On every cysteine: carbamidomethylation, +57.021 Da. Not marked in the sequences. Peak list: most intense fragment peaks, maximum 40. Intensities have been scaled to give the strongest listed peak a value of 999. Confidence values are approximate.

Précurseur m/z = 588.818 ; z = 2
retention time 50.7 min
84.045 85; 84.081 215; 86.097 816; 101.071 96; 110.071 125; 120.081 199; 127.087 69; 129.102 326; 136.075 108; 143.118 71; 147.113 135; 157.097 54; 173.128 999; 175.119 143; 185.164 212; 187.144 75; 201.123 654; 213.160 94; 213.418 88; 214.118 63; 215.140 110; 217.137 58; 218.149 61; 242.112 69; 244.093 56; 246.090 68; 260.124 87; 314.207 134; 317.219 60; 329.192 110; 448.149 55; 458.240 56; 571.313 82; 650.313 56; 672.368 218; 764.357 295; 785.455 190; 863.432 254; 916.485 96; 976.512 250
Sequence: TVIVNMSDVAK (prob. 0.99)
Calculated mass: 1175.6220 Da
Intensity explained: 69%
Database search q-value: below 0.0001
Protein's organism: Dreissena polymorpha
Observed mass: 1175.621 Da
Order not fixed by the main ion series: T1-V2, M6-D8
Marked peaks: imm K-17 at 84.081 | imm L/I at 86.097 | y1-18 at 129.102 | y1 at 147.113 | a2 at 173.128 | internal VI-28 at 185.164 | b2 at 201.123 | internal VI at 213.160 | internal VN at 214.118 | y2 at 218.149 | internal NM at 246.090 | b3 at 314.207 | y3 at 317.219 | internal NMSD at 448.149 | internal IVNM at 458.240 | y6 at 650.313 | y7 at 764.357 | y8 at 863.432 | y9 at 976.512

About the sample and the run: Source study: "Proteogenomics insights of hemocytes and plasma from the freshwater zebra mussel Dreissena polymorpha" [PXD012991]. The specimen is from Dreissena polymorpha. Proteins were digested with trypsin. The instrument was Q Exactive.